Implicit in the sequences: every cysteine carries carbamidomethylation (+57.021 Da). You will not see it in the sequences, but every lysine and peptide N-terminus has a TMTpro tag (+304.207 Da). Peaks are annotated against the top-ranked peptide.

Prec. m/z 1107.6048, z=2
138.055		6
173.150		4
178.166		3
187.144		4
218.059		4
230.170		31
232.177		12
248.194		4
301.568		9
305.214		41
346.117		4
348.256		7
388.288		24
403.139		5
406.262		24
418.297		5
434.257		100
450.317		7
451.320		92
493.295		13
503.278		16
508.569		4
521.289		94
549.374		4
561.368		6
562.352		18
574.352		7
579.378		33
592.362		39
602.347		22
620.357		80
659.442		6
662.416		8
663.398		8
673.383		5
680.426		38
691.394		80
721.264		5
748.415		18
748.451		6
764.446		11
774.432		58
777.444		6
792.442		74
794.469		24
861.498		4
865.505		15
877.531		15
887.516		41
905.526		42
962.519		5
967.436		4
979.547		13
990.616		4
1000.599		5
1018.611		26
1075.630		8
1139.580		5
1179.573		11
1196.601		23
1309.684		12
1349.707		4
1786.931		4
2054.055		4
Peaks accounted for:
y1 +K	451.320
y2 +Q	579.378
y3 +T	680.426
y4 +N	794.469
y5 +A	865.505
y6 +N	979.547
y7 +C	1139.580
y8 +G	1196.601
y9 +L	1309.684
b1 +E	434.257
b2 +S	521.289
b3 +V	620.357
b4 +A	691.394
b5 +T	792.442
b6 +L	905.526
b7 +L	1018.611
b8 +G	1075.630
b10 +CN	1349.707
y2-H2O	561.368
y2-NH3	562.352
y3-H2O	662.416
y3-NH3	663.398
y4-NH3	777.444
y6-NH3	962.519
y8-NH3	1179.573
b2-H2O	503.278
b3-H2O	602.347
b4-H2O	673.383
b5-H2O	774.432
b6-H2O	887.516
b7-H2O	1000.599
a1	406.262
a2	493.295
a3	592.362
a5	764.446
a6	877.531
a7	990.616
GC internal	218.059
CNA internal	346.117
GCNA internal	403.139
whole tag	305.214
Proposed sequence: ESVATLLGCNANTQK (firm)
Intensity explained: 86%
Backbone bonds with an ion: 14 of 14
Source protein: Double zinc ribbon and ankyrin repeat-containing protein 1 (Dzank1, D4A039)
Protein's organism: Rattus norvegicus

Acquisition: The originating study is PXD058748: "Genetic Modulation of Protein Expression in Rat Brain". Sampled organism(s): Rattus norvegicus. The sample: material: whole brain. Proteins were subjected to digestion with trypsin. Instrument: Orbitrap Fusion; fragmentation: HCD.